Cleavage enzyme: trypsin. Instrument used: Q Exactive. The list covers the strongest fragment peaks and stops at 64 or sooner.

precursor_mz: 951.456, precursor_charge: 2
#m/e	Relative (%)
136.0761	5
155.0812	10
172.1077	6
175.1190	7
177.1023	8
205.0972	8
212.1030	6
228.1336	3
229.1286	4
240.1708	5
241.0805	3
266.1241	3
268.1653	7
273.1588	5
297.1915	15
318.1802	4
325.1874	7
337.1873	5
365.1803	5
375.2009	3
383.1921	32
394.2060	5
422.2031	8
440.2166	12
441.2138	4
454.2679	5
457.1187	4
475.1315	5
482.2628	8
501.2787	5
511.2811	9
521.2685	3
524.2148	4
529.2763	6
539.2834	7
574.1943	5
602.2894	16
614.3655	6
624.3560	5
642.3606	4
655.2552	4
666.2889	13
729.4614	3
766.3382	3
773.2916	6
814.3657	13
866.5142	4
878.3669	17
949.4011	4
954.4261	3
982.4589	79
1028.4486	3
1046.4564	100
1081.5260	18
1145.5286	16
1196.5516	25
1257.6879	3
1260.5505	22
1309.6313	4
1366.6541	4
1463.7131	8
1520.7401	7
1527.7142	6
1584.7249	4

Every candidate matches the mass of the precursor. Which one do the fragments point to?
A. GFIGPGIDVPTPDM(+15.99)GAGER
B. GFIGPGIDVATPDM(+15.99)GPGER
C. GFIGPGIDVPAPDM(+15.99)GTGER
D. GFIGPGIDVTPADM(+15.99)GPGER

The answer is C, GFIGPGIDVPAPDM(+15.99)GTGER. Match counts for b and y ions: 12 for A, 11 for B, 14 for C and 11 for D.

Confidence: high, 99%
Peak labels:
| m/z | ion |
|---|---|
| 175.1190 | y1 |
| 666.2889 | y6 |
| 878.3669 | y8 |
| 949.4011 | y9 |
| 1046.4564 | y10 |
| 1145.5286 | y11 |
| 1260.5505 | y12 |
| 1527.7142 | y15 |
| 1584.7249 | y16 |
| 205.0972 | b2 |
| 318.1802 | b3 |
| 375.2009 | b4 |
| 529.2763 | b6 |
| 642.3606 | b7 |
| 602.2894 | y6-CH4SO |
| 814.3657 | y8-CH4SO |
| 982.4589 | y10-CH4SO |
| 1028.4486 | y10-H2O |
| 1081.5260 | y11-CH4SO |
| 1196.5516 | y12-CH4SO |
| 1309.6313 | y13-CH4SO |
| 1366.6541 | y14-CH4SO |
| 1463.7131 | y15-CH4SO |
| 1520.7401 | y16-CH4SO |
| 624.3560 | b7-H2O |
| 177.1023 | a2 |
| 501.2787 | a6 |
| 614.3655 | a7 |
| 212.1030 | internal GPG |
| 268.1653 | internal IGP |
| 325.1874 | internal IGPG |
| 383.1921 | internal PGID |
| 482.2628 | internal PGIDV |